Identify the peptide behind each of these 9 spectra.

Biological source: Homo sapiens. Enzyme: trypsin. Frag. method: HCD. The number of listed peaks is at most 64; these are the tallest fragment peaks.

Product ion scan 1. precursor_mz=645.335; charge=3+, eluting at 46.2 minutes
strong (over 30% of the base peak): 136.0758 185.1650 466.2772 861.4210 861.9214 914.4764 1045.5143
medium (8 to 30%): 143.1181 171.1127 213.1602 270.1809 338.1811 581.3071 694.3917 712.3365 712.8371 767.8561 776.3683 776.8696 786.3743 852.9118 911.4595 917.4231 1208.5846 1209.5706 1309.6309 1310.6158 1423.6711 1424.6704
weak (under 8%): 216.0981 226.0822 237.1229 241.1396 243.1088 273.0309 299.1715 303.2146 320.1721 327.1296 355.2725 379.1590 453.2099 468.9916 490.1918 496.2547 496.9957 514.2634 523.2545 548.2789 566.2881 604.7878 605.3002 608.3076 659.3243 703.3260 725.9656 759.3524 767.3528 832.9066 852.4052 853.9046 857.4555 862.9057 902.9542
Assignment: LVGLQNTYMGYLDYRK
Estimated probability: 0.99
Runners-up: none
Protein match: Glycosyltransferase 8 domain-containing protein 2 (GLT8D2, Q9H1C3); Organism: Homo sapiens
What each peak is:
y2 303.21
y3 466.28
y4 581.31
y5 694.39
y6 857.46
y7 914.48
y8 1045.51
y8^2+ 523.25
y9 1208.58
y9^2+ 604.79
y10 1309.63
y11 1423.67
y11^2+ 712.34
y12^2+ 776.37
y13^2+ 832.91
y14^2+ 861.42
b2 213.16
b3 270.18
y8-H2O^2+ 514.26
y11-H2O^2+ 703.33
y12-H2O^2+ 767.35
y12-NH3^2+ 767.86
y14-H2O^2+ 852.41
y14-NH3^2+ 852.91
a2 185.17
int(GL-CO) 143.12
int(GL) 171.11
int(NT) 216.10
int(QN) 243.11
int(GLQ) 299.17
int(YR) 320.17
int(NTY) 379.16
imm. Y 136.08
y11^2+ iso1 712.84
y14^2+ iso1 861.92
y11 iso1 1424.67

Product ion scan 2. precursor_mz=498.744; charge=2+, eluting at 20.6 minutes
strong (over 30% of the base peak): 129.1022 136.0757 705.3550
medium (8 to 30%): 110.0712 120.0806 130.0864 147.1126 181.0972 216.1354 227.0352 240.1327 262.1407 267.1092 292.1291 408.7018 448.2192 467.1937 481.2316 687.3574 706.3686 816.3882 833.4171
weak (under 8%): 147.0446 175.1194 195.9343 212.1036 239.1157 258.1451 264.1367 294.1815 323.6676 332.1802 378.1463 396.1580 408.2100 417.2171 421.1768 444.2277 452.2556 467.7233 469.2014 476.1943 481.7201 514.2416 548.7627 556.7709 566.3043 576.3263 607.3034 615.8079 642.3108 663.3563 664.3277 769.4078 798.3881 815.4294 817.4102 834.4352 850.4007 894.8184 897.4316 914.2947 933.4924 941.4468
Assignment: YQEKWDK
Estimated probability: 0.99
Runners-up: none
Protein match: tRNA methyltransferase 10 homolog C (TRMT10C, Q7L0Y3); Organism: Homo sapiens
What each peak is:
y1 147.11
y2 262.14
y3 448.22
y5 705.36
y6 833.42
y6^2+ 417.22
b2 292.13
b3 421.18
y1-H2O 129.10
y1-NH3 130.09
y5-H2O 687.36
y6-NH3 816.39
y6-H2O^2+ 408.21
y6-NH3^2+ 408.70
a2 264.14
int(EK-H2O) 240.13
int(EK) 258.15
int(EKW) 444.23
imm. Y 136.08

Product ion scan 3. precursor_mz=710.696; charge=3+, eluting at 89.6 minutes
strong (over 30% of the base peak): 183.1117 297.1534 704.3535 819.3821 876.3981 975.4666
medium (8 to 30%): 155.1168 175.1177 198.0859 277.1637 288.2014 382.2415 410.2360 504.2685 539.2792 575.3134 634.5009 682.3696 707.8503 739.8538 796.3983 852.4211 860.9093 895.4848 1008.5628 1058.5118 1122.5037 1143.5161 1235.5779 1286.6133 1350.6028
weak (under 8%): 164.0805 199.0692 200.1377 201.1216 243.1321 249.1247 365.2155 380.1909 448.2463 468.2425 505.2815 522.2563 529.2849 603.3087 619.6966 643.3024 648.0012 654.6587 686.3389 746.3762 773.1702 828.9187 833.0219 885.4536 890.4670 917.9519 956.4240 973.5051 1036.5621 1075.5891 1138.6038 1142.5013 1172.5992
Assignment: [Acetyl]-VGNIEIKDLMVGDEASELR
Estimated probability: 0.90
Runners-up: none
Protein match: Actin-related protein 2 (ACTR2, P61160); Organism: Homo sapiens
What each peak is:
y1 175.12
y2 288.20
y4 504.27
y5 575.31
y6 704.35
y7 819.38
y8 876.40
y9 975.47
y6-H2O 686.34

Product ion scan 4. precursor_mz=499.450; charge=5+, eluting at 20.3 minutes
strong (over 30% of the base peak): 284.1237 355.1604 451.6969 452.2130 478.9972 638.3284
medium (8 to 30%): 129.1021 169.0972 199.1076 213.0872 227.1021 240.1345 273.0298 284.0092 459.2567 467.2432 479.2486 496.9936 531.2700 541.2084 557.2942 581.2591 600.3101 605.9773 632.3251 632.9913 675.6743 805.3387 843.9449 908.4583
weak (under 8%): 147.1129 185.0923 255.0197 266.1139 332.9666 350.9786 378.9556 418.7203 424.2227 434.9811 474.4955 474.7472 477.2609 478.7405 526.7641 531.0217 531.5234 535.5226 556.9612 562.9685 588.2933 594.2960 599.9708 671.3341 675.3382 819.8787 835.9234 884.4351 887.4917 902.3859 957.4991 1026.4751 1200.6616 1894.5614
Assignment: DPAAPEPEEQEERKPSATQQKK
Estimated probability: 0.90
Runners-up: none
Protein match: Ubiquitin-conjugating enzyme E2 E3 (UBE2E3, Q969T4); Organism: Homo sapiens
What each peak is:
y1 147.11
y8 887.49
y12^3+ 477.26
y14^2+ 843.94
y14^3+ 562.97
y15^2+ 908.46
y15^3+ 605.98
y16^3+ 638.33
b2 213.09
b3 284.12
b4 355.16
b5 452.21
b6 581.26
y1-H2O 129.10
b3-H2O 266.11
a2 185.09
int(PAA) 240.13

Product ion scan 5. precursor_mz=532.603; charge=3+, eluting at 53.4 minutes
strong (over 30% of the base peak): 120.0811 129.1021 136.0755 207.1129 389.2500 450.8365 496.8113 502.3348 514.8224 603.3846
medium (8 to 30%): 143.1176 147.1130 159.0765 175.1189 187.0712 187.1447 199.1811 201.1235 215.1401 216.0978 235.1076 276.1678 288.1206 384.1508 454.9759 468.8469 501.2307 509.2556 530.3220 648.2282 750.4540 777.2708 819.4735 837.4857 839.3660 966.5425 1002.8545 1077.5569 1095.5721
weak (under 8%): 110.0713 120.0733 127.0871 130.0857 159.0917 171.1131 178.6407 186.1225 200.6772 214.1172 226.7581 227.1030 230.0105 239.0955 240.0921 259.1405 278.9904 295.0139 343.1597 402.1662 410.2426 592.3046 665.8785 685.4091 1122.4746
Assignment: DATNVEESFTILTR
Estimated probability: 0.99
Runners-up: none
Protein match: Ras-related protein Rab-39A (RAB39A, Q14964); Organism: Homo sapiens
What each peak is:
y1 175.12
y2 276.17
y3 389.25
y4 502.33
y5 603.38
y6 750.45
y7 837.49
y8 966.54
y9 1095.57
b2 187.07
b3 288.12
b4 402.17
b5 501.23
y2-NH3 259.14
y3-H2O^2+ 186.12
y7-H2O 819.47
y7-H2O^2+ 410.24
y9-H2O 1077.56
b4-H2O 384.15
a2 159.08
int(TI-CO) 187.14
int(SF-CO) 207.11
int(NV) 214.12
int(TI) 215.14
int(TN) 216.10
int(SF) 235.11
int(NVE) 343.16
imm. F 120.08

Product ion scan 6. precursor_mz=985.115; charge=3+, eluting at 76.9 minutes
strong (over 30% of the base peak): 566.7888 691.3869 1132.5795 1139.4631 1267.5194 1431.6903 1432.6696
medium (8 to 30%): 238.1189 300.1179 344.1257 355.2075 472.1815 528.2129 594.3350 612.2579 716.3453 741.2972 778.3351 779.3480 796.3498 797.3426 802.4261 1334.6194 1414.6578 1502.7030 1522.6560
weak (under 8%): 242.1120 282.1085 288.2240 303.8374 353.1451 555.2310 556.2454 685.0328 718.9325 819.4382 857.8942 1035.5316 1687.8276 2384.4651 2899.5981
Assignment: SPGEGPSPSPMDQPSAPSDPTDQPPAAHAK
Estimated probability: 0.90
Runners-up: none
Protein match: Extended synaptotagmin-1 (ESYT1, Q9BSJ8); Organism: Homo sapiens
What each peak is:
y3 355.21
y6 594.34
y7 691.39
y8 819.44
y10 1035.53
y11 1132.58
y11^2+ 566.79
y13 1334.62
y14 1431.69
y14^2+ 716.35
y15 1502.70
b3 242.11
b7 612.26
b9 796.35
b12 1139.46
b13 1267.52
b16 1522.66
y8-NH3 802.43
y14-NH3 1414.66
b4-H2O 353.15
b9-H2O 778.34
int(PSD-H2O) 282.11
int(PSD) 300.12
int(PMD) 344.13
int(PMDQ) 472.18
int(PSPMD) 528.21

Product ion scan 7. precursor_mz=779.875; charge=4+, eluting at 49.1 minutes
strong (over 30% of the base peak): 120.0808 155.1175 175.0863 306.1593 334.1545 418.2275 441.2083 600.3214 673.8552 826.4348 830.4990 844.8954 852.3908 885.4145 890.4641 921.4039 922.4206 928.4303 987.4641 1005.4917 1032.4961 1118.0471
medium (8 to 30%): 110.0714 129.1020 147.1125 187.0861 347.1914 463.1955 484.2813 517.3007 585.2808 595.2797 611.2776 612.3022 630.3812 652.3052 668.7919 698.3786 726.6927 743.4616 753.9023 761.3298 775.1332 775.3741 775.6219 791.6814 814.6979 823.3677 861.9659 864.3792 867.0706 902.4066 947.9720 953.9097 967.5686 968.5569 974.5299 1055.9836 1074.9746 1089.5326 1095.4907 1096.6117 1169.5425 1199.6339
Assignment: [Acetyl]-LREGDGPDGPADDGAGAQADLEHSLLVAAEK
Estimated probability: 0.99
Runners-up: none
Protein match: Pro-opiomelanocortin (POMC, P01189); Organism: Homo sapiens
What each peak is:
y1 147.11
y3 347.19
y4 418.23
y5 517.30
y6 630.38
y7 743.46
y8 830.50
y9 967.57
y9^2+ 484.28
y10 1096.61
y13^2+ 698.38
y16^2+ 826.43
y17^2+ 861.97
y18^2+ 890.46
y19^2+ 947.97
y20^2+ 1005.49
y22^2+ 1089.53
y22^3+ 726.69
y23^2+ 1118.05
y1-H2O 129.10
y14-NH3^2+ 753.90
y21-NH3^2+ 1032.50
b5-H2O 595.28
b6-H2O 652.31
b8-H2O 864.38
b9-H2O 921.40
precursor-H2O^4+ 775.37
precursor-NH3^4+ 775.62
imm. H 110.07

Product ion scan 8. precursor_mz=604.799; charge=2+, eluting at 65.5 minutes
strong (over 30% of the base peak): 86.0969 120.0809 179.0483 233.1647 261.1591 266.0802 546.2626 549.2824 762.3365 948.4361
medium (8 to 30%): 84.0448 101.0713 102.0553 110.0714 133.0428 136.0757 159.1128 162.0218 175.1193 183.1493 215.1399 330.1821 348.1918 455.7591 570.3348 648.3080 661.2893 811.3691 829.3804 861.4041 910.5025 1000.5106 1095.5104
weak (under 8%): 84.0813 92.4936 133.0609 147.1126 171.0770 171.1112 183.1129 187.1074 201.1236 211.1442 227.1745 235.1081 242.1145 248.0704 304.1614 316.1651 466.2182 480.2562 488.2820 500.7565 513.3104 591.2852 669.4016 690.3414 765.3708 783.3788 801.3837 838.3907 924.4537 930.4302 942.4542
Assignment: IFSVTN[Deamidated]GGQER
Estimated probability: 0.99
Runners-up: none
Protein match: Amine oxidase [flavin-containing] A (MAOA, P21397); Organism: Homo sapiens
What each peak is:
y1 175.12
y2 304.16
y5 546.26
y6 661.29
y7 762.34
y8 861.40
y9 948.44
y10 1095.51
b2 261.16
b3 348.19
y9-H2O 930.43
b3-H2O 330.18
a2 233.16
int(SV-CO) 159.11
int(VT-H2O) 183.11
int(SV) 187.11
int(VT) 201.12
int(FS) 235.11
imm. E-H2O 84.04
imm. L/I 86.10
imm. Q 101.07
imm. E 102.06
imm. F 120.08

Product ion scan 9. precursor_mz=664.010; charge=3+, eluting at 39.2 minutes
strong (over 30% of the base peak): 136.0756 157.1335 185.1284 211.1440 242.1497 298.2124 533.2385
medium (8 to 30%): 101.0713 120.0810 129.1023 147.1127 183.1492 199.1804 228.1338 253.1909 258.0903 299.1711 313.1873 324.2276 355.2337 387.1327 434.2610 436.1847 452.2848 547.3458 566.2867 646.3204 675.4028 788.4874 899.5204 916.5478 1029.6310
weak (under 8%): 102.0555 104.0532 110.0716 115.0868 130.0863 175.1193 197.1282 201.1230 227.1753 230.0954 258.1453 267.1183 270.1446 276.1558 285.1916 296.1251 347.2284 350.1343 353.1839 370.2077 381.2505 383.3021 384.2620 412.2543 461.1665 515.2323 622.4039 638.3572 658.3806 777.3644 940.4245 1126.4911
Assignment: AIGAVPLIQGEYMIPC[Carbamidomethyl]EK as its M+1 isotope
Estimated probability: 0.85
Runners-up: none
Protein match: Cathepsin D (CTSD, P07339); Organism: Homo sapiens
What each peak is:
y1 147.11
y2 276.16
y3 436.18
y4 533.24
y5 646.32
y6 777.36
y7 940.42
y9 1126.49
b2 185.13
b3 242.15
b4 313.19
b5 412.25
y1-H2O 129.10
y1-NH3 130.09
y2-H2O 258.15
y4-H2O 515.23
a2 157.13
a4 285.19
a5 384.26
int(PL-CO) 183.15
int(VP) 197.13
int(LI-CO) 199.18
int(PL) 211.14
int(LI) 227.18
int(GAV) 228.13
int(PC[Carbamidomethyl]-CO) 230.10
int(PC[Carbamidomethyl]) 258.09
int(IQG) 299.17
int(PLI) 324.23
int(GEY) 350.13
int(LIQ) 355.23
int(AVPL) 381.25
int(PC[Carbamidomethyl]E) 387.13
int(PLIQ) 452.28
imm. Q 101.07
imm. E 102.06
imm. M 104.05
imm. Y 136.08